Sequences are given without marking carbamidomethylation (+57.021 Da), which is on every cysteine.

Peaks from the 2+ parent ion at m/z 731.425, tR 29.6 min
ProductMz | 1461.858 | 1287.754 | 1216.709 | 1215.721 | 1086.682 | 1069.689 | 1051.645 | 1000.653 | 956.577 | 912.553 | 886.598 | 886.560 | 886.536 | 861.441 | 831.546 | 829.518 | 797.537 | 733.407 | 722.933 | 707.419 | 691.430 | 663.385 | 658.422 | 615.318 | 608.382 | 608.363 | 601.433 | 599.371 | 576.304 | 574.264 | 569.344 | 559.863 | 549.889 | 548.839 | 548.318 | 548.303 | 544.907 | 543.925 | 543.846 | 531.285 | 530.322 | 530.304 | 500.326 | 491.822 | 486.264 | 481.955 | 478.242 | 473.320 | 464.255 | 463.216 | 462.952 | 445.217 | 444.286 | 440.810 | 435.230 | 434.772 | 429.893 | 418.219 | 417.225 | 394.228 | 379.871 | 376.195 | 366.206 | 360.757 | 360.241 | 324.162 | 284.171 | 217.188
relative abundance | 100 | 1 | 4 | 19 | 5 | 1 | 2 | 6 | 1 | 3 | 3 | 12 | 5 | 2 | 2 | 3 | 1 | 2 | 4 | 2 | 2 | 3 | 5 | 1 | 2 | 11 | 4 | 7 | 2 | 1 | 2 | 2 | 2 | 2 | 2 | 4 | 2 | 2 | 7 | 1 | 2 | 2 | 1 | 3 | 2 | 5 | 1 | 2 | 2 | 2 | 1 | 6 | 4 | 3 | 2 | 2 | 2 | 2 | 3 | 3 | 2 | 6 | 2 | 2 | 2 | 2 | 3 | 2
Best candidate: FVESLGVEKIGKR, probability 99%
Chemical formula: C66H112N18O19
Calculated monoisotopic mass: 1460.8351 Da
Explained intensity: 61%
Precursor neutral mass: 1460.835 Da
Order taken from the database: F1-V2, V7-E8, G11-K12
Peak assignments:
360.24 y3
473.32 y4
829.52 y7
886.54 y8
500.33 y9++
1086.68 y10
543.85 y10++
1215.72 y11
608.36 y11++
376.20 b3
463.22 b4
576.30 b5
861.44 b8
1287.75 b12
434.77 y8-H2O++
445.22 b4-H2O
615.32 b6-H2O
486.26 b9-H2O++
435.23 a4
548.32 a5
722.93 precursor-NH3++
1461.86 precursor

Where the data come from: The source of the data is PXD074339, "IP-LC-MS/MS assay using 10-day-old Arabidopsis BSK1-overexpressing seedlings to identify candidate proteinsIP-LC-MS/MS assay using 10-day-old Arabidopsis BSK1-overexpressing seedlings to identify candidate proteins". The specimen is from Arabidopsis thaliana. Digest: trypsin. Precursors were fragmented using CID; instrument: timsTOF Pro.